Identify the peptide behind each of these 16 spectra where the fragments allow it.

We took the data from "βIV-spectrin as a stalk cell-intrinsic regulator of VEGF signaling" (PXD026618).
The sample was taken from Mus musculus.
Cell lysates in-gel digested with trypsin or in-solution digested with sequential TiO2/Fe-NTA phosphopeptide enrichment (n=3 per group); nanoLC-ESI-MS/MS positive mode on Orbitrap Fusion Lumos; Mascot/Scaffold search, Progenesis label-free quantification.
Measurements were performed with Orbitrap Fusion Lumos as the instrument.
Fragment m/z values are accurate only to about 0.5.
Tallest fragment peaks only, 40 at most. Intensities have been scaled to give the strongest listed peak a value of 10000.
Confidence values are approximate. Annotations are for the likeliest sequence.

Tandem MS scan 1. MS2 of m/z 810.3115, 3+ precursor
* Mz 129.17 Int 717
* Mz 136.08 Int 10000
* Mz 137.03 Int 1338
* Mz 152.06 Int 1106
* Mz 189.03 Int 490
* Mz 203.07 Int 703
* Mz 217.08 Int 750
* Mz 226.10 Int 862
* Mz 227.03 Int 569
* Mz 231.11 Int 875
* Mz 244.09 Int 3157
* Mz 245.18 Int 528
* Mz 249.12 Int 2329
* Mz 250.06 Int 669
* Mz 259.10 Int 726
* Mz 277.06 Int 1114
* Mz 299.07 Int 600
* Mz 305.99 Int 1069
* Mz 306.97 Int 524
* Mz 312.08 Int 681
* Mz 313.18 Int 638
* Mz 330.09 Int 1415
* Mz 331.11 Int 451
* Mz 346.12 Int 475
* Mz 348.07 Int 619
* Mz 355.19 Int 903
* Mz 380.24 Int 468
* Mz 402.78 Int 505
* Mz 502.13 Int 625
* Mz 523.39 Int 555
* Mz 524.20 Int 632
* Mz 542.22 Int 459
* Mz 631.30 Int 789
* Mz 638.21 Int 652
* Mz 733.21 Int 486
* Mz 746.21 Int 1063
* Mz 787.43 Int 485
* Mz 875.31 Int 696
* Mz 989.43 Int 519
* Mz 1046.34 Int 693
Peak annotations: no assignments
Suggested sequence: unidentified
Observed mass: 2427.913 Da

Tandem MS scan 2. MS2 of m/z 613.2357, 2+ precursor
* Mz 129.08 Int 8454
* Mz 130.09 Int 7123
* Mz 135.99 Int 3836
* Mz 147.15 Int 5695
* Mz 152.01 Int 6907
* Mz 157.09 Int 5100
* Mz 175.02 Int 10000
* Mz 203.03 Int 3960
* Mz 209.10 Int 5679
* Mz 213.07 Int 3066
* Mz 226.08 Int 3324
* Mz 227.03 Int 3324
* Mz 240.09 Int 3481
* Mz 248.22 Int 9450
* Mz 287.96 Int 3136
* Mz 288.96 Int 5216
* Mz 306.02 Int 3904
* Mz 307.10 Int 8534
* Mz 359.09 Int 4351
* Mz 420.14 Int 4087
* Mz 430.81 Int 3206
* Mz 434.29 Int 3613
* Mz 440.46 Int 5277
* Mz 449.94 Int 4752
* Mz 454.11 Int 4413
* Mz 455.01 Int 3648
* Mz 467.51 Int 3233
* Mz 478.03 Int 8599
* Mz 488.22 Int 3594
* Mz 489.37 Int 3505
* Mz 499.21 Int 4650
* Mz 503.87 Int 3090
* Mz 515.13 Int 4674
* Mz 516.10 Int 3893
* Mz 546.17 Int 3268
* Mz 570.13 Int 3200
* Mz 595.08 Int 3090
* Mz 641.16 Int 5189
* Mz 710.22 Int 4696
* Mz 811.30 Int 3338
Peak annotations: 175.02 a(2) | 248.22 y(2) | 478.03 y(4) | 129.08 y(1)-H2O | 147.15 y(1) | 288.96 a(3) | 641.16 y(5) | 710.22 y(6)-H3PO4 | 203.03 b(2) | 135.99 imm. Y | 811.30 y(7)-H3PO4
Suggested sequence: DSNTS[Phospho]YTETK [75%] / DSNT[Phospho]SYTETK [20%]
Same sequence; the site is what is uncertain.
Protein's organism: Mus musculus
Observed mass: 1224.457 Da

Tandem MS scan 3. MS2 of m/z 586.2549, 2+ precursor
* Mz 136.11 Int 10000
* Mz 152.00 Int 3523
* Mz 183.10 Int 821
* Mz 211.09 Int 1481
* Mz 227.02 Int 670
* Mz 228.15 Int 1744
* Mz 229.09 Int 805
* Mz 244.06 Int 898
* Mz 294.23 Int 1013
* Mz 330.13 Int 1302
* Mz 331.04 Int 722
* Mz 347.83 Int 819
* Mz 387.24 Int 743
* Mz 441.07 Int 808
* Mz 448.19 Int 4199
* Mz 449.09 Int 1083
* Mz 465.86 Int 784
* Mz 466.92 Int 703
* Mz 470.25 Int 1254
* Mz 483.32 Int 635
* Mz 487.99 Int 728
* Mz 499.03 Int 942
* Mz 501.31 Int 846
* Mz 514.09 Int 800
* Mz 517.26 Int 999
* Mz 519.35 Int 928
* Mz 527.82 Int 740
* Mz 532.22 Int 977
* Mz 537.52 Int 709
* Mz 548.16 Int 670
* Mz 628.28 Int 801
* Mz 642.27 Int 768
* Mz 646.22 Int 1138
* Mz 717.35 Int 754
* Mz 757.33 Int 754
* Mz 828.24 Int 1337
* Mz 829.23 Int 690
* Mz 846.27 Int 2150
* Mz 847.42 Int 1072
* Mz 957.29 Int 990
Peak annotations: 448.19 y(4) | 846.27 y(8)-H3PO4 | 228.15 b(2) | 211.09 b(2)-NH3 | 646.22 y(6)-H3PO4 | 449.09 y(4) iso1 | 847.42 y(8)-H3PO4 iso1 | 294.23 y(2) | 517.26 y(5)-H3PO4 | 717.35 y(7)-H3PO4 | 527.82 y(9)-H2O++ | 487.99 y(9)-H3PO4++
Suggested sequence: VQEAES[Phospho]PGFK [99%]
PTMs: phosphorylation on S6
Calculated mass: 1170.4958 Da
Error: -0.5 ppm
Protein's organism: Mus musculus
Observed mass: 1170.495 Da

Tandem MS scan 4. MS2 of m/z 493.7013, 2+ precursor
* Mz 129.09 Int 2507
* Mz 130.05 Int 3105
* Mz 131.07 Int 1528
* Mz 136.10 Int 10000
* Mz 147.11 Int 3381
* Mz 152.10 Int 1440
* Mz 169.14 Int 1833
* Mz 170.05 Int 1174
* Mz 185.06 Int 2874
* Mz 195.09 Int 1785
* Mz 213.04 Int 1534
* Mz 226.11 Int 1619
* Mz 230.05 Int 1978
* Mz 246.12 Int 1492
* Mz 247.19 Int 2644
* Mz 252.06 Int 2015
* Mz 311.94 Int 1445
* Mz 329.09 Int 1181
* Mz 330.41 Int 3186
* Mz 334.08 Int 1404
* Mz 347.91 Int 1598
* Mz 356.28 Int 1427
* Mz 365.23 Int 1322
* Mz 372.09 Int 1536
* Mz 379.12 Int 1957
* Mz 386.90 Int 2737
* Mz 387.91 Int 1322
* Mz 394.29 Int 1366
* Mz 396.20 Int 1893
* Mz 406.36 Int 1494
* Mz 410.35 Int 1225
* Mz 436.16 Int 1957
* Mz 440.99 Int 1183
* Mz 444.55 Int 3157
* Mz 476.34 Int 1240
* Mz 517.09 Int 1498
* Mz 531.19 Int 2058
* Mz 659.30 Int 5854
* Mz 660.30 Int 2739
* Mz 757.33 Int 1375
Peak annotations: 659.30 y(6)-H3PO4 | 147.11 y(1) | 330.41 y(6)-H3PO4++ or a(3) | 444.55 parent-H3PO4++ | 130.05 y(1)-NH3 | 660.30 y(6)-H3PO4 iso1 | 129.09 y(1)-H2O | 531.19 y(5)-H3PO4 | 230.05 b(2) | 379.12 y(6)++ | 436.16 y(7)++ | 213.04 b(2)-NH3 | 757.33 y(6)
Suggested sequence: DNKS[Phospho]NSNK [70%] / DNKSNS[Phospho]NK [30%]
Same sequence; the site is what is uncertain.
Observed mass: 985.388 Da

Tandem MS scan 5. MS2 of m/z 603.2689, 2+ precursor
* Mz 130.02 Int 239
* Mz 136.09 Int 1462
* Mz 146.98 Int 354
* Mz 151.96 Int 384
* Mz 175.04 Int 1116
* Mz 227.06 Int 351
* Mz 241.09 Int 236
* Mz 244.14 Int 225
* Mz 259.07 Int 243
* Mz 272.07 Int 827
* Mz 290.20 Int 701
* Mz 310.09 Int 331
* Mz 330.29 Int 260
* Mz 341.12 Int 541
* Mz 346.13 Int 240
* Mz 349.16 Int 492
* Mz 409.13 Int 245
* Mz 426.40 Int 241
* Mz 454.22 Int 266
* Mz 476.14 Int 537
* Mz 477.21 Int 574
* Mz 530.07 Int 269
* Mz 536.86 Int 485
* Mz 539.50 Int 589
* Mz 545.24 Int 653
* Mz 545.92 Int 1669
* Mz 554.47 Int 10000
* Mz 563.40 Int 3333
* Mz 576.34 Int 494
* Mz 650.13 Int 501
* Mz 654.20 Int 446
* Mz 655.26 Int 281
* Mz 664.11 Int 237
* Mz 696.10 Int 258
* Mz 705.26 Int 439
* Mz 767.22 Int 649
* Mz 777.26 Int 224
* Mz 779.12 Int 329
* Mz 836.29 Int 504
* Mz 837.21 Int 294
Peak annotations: 554.47 parent-H3PO4++ | 175.04 y(1) | 272.07 b(2) | 767.22 y(7) | 341.12 b(3)-H3PO4 | 836.29 y(8)-H3PO4 | 654.20 y(6) | 837.21 y(8)-H3PO4 iso1 | 454.22 b(4)-H3PO4 | 696.10 b(6) | 259.07 y(2)-NH3 | 346.13 y(3)-NH3 | 244.14 a(2)
Suggested sequence: RDS[Phospho]LGSFSTR [98%]
PTMs: phosphorylation on S3
Calculated mass: 1204.5238 Da
Error: -0.4 ppm
Protein's organism: Mus musculus
Observed mass: 1204.523 Da

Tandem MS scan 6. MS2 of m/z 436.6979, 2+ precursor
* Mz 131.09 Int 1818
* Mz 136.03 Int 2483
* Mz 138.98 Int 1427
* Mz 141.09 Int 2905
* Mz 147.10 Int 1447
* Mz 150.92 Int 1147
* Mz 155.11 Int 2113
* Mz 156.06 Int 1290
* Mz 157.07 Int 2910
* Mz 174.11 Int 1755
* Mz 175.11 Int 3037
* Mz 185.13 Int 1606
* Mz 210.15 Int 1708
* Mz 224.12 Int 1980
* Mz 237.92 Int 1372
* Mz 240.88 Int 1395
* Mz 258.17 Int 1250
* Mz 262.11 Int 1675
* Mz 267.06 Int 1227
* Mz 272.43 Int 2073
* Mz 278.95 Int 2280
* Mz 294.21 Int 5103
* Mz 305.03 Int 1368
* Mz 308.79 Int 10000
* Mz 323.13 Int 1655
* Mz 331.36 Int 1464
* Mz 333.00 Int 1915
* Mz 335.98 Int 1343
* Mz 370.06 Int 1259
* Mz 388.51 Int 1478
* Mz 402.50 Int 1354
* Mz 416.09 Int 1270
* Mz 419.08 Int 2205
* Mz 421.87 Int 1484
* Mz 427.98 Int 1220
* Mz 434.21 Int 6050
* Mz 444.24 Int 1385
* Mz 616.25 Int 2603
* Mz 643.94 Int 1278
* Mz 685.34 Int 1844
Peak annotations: 308.79 y(6)-H3PO4++ | 434.21 y(4) | 175.11 y(1) | 157.07 y(1)-H2O | 141.09 b(2)-H2O | 616.25 y(6)-H3PO4 | 333.00 y(3) | 131.09 a(2) | 262.11 y(2) | 427.98 parent-H2O++
Suggested sequence: ASS[Phospho]LTASR [75%] / AS[Phospho]SLTASR [25%]
Same sequence; the site is what is uncertain.
Protein's organism: Mus musculus
Observed mass: 871.381 Da

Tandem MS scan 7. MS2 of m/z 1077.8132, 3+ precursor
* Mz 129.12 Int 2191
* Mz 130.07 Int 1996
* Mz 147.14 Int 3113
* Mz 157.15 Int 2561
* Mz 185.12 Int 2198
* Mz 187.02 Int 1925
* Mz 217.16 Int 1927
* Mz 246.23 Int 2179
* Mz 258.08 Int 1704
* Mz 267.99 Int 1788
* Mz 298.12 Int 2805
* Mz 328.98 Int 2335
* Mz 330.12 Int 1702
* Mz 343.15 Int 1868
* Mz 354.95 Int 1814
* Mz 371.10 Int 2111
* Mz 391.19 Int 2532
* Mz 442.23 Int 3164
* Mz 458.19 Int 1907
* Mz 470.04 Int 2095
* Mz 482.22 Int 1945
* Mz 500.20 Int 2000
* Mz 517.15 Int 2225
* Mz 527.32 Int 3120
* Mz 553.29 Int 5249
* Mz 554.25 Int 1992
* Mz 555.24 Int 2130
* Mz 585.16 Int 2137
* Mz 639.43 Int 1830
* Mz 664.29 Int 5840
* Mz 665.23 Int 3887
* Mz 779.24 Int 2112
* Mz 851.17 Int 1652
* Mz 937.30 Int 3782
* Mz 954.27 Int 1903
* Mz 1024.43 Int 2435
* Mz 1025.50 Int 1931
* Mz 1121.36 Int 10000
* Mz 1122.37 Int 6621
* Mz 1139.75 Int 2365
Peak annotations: no assignments
Suggested sequence: not identified
Observed mass: 3230.418 Da

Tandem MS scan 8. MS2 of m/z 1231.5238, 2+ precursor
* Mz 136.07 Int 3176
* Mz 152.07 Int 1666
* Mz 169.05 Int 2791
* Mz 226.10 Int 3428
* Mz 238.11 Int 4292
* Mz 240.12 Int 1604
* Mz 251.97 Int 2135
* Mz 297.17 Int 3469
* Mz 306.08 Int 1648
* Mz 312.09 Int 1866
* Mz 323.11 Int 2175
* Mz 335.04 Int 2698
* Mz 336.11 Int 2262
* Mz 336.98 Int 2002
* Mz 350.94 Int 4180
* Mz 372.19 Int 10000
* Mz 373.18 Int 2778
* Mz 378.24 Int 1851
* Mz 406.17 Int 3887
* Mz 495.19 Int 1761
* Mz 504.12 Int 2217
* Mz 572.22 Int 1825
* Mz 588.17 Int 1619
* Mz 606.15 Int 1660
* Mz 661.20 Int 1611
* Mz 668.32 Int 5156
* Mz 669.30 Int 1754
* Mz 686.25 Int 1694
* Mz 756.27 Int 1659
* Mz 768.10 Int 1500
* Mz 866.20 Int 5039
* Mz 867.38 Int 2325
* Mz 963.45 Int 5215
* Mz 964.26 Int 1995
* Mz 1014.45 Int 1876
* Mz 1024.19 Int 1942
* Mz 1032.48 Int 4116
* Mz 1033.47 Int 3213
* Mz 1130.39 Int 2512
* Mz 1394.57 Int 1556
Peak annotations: no assignments
Suggested sequence: no peptide assigned
Observed mass: 2461.033 Da

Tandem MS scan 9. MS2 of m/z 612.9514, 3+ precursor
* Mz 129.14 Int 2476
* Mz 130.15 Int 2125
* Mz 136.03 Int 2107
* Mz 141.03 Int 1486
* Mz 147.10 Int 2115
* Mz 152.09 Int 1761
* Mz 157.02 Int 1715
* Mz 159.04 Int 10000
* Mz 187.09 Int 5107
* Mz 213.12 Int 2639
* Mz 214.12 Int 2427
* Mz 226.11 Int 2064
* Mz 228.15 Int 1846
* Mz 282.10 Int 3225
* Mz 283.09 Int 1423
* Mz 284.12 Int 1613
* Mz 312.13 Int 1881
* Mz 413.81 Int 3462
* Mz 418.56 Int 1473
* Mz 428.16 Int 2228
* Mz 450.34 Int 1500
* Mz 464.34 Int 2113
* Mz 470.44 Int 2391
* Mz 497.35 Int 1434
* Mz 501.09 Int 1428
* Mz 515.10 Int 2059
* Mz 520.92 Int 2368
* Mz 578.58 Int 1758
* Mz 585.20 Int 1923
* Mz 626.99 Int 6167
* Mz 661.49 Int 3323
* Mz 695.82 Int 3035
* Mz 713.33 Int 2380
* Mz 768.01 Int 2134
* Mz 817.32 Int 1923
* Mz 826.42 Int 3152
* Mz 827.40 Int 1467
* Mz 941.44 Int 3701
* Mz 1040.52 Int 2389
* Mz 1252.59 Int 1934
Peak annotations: 159.04 a(2) | 626.99 y(11)++ | 187.09 b(2) | 941.44 y(8) | 413.81 y(7)++ | 661.49 y(12)-H3PO4++ | 826.42 y(7) | 1040.52 y(9) | 713.33 y(6) | 520.92 y(9)++ | 428.16 y(4) | 147.10 y(1) | 1252.59 y(11) | 585.20 b(6) | 817.32 y(15)-NH3++ or y(15)-H2O++ | 578.58 y(10)++ or b(12)-H3PO4++ | 827.40 y(7) iso1
Suggested sequence: DASGSS[Phospho]PDVDLERPLAK [75%] / DAS[Phospho]GSSPDVDLERPLAK [15%] / DASGS[Phospho]SPDVDLERPLAK [5%]
Same sequence; the site is what is uncertain.
Protein's organism: Mus musculus
Observed mass: 1835.832 Da

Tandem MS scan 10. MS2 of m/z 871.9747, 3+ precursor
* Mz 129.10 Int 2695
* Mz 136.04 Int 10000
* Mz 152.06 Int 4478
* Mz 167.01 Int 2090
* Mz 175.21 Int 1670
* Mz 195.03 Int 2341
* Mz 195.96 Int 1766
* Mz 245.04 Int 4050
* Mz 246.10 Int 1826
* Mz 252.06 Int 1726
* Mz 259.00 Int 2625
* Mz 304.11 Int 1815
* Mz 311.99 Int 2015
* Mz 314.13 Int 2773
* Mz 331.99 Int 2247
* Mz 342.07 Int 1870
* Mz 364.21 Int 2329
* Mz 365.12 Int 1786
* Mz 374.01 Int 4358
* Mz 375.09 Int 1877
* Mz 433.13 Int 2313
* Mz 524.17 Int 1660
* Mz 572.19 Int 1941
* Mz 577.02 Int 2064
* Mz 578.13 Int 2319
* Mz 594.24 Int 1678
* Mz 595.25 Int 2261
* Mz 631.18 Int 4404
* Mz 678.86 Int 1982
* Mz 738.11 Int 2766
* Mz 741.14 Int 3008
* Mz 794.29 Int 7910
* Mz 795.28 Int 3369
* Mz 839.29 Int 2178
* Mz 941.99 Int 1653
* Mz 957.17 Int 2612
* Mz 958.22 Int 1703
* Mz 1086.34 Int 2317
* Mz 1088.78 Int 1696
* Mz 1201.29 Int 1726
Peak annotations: no assignments
Suggested sequence: not identified
Observed mass: 2612.902 Da

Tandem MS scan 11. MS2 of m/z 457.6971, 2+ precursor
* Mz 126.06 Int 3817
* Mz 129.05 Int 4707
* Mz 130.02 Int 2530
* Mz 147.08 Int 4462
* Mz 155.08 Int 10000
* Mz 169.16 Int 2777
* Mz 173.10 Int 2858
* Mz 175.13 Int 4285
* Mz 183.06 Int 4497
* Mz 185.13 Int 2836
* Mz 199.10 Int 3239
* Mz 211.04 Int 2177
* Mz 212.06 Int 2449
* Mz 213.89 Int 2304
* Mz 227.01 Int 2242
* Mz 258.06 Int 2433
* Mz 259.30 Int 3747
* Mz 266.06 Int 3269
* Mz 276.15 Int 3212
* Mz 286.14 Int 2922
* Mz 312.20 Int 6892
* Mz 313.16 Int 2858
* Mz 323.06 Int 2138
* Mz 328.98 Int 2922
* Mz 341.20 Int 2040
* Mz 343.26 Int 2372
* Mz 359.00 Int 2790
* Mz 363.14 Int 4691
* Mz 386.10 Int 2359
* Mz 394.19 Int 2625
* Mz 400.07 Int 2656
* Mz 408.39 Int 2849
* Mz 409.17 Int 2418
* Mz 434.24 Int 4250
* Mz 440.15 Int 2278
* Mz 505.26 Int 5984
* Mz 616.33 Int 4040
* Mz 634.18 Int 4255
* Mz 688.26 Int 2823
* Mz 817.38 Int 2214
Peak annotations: 312.20 b(3)-H3PO4 | 505.26 y(5) | 129.05 y(1)-H2O | 363.14 y(3) | 183.06 b(2)-H3PO4 | 147.08 y(1) | 634.18 y(6) | 434.24 y(4) | 276.15 y(2) | 258.06 y(2)-H2O
Suggested sequence: S[Phospho]LEAASEK [99%]
PTMs: phosphorylation on S1
Calculated mass: 913.3794 Da
Error: +0.3 ppm
Protein's organism: Mus musculus
Observed mass: 913.380 Da

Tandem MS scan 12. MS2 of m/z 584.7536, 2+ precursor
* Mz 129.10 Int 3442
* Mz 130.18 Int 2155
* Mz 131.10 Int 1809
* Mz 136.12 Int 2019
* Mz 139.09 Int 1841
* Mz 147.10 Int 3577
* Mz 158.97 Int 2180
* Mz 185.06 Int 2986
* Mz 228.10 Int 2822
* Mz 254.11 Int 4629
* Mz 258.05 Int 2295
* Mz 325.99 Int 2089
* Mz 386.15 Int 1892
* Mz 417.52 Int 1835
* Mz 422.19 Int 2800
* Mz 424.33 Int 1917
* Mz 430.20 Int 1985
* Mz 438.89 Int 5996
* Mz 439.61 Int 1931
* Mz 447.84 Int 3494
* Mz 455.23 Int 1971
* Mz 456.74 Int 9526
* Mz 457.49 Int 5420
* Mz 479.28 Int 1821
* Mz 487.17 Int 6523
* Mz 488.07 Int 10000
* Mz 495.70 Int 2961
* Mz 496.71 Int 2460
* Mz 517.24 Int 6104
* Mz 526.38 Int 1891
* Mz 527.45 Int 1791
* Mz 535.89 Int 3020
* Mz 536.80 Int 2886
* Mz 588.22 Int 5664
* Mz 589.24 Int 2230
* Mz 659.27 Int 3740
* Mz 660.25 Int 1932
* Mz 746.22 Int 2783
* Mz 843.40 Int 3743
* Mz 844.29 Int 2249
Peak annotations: 456.74 y(10)-H3PO4++ | 517.24 y(5) | 588.22 y(6) | 843.40 y(9) | 659.27 y(7) | 147.10 y(1) | 129.10 y(1)-H2O | 535.89 parent-H3PO4++ | 228.10 b(3)-H3PO4 | 422.19 y(9)++ | 746.22 y(8) | 258.05 y(2)-NH3 | 844.29 y(9) iso1 | 589.24 y(6) iso1 | 158.97 b(2) | 325.99 b(3) | 660.25 y(7) iso1 | 386.15 y(3)-NH3
Suggested sequence: SAS[Phospho]PSAAGGQQK [98%]
PTMs: phosphorylation on S3
Calculated mass: 1167.4921 Da
Error: +0.4 ppm
Protein's organism: Mus musculus
Observed mass: 1167.493 Da

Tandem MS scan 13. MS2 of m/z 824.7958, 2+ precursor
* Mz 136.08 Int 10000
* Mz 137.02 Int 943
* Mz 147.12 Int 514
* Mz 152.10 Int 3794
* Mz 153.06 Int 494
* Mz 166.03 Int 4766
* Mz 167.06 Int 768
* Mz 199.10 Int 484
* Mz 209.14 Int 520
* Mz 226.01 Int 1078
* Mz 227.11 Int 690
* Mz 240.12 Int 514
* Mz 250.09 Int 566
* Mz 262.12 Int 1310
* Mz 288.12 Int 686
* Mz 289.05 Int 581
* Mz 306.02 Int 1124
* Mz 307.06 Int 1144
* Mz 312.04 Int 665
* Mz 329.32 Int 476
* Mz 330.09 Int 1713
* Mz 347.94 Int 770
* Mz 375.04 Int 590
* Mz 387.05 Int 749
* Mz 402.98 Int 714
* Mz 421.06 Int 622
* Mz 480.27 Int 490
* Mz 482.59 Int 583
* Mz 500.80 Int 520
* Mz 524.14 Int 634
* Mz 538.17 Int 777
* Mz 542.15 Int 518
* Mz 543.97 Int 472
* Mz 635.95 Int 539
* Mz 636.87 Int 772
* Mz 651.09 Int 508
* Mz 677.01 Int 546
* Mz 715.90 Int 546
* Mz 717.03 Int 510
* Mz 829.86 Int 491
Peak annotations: no assignments
Suggested sequence: no peptide assigned
Observed mass: 1647.577 Da

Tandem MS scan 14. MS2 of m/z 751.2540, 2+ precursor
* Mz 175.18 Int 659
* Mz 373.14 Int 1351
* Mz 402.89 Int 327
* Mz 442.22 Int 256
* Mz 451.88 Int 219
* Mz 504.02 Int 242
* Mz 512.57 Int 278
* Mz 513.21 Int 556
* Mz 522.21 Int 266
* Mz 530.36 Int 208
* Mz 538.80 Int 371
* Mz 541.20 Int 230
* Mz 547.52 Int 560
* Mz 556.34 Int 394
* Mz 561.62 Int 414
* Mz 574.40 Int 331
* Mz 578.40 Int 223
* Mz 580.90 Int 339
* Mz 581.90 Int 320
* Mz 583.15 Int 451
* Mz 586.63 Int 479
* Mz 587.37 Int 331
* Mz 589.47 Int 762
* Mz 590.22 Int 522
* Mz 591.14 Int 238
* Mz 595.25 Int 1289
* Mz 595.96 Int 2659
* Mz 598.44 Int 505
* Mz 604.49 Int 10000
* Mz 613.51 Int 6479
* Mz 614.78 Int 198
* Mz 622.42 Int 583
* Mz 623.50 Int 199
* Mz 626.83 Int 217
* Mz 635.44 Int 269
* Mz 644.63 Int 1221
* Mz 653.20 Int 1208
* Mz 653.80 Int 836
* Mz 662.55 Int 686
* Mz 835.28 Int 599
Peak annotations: no assignments
Suggested sequence: no reliable match
Observed mass: 1500.493 Da

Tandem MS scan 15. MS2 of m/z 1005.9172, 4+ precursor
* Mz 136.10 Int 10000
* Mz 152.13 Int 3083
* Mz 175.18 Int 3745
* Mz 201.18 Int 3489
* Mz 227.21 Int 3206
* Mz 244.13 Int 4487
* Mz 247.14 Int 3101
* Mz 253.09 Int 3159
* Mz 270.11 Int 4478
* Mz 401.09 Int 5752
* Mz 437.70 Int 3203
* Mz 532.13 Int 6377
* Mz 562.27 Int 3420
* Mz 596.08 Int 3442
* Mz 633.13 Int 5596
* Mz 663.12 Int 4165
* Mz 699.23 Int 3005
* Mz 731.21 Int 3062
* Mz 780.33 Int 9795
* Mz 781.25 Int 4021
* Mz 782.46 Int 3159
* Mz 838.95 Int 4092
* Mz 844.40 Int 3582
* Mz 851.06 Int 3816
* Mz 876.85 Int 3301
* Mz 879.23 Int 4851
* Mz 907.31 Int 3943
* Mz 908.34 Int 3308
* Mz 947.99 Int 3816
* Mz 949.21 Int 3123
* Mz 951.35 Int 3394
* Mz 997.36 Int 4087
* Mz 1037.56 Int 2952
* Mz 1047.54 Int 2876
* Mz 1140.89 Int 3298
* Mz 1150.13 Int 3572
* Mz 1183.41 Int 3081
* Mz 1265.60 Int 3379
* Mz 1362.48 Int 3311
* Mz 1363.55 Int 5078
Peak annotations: no assignments
Suggested sequence: no confident match
Observed mass: 4019.640 Da

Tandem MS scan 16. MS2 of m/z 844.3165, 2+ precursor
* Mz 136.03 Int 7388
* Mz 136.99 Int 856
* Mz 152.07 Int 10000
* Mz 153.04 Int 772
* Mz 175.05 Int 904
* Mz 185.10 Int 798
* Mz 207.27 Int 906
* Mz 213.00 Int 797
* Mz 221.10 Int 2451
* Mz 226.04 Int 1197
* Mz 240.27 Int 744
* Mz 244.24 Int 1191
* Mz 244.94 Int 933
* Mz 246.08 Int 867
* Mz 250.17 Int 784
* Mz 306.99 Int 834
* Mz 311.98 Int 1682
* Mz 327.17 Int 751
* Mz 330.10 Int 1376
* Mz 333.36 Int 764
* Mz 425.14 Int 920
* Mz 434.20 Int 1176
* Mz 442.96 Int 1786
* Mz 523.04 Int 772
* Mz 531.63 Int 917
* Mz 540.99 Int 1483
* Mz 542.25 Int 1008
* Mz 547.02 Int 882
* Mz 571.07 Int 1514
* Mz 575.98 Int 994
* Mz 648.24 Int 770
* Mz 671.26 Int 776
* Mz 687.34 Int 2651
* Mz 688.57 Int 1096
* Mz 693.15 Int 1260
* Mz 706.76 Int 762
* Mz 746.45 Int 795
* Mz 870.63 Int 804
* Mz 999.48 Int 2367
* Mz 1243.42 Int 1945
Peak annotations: 687.34 y(7)-H3PO4 | 1243.42 b(11)-H3PO4 | 330.10 y(3)-NH3 | 434.20 y(4) | 175.05 y(1) | 547.02 y(5)
Suggested sequence: T[Phospho]FDEESNAS[Phospho]LSTAR [60%] / TFDEES[Phospho]NAS[Phospho]LSTAR [15%] / T[Phospho]FDEES[Phospho]NASLSTAR [10%]
Same sequence; the site is what is uncertain.
Protein's organism: Mus musculus
Observed mass: 1686.618 Da